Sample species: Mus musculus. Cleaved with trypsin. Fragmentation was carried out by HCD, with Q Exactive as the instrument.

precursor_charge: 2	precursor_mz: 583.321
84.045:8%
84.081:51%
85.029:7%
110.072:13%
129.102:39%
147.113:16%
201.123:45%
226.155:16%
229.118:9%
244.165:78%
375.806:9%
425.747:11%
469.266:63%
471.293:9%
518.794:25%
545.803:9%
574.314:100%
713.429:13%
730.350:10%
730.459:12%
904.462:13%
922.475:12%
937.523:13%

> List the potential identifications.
{"EVSHK(+114.04)LNPK": "99%"}

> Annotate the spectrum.
84.045 immonium E-H2O
84.081 immonium K-NH3
110.072 immonium H
129.102 y(1)-H2O
147.113 y(1)
201.123 a(2)
226.155 y(2)-H2O
229.118 b(2)
244.165 y(2)
425.747 y(6)(2+)
469.266 y(7)(2+)
471.293 y(4)
518.794 y(8)(2+)
574.314 precursor-H2O(2+)
713.429 y(5)
904.462 b(7)-H2O
922.475 b(7)
937.523 y(7)

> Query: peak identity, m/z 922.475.
Assignment for m/z 922.475: b(7), i.e. the first 7 residues (EVSHKLN), charge 1+.

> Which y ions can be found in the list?
y1, y2, y4, y5, y6, y7 and y8.

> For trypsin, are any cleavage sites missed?
No, none.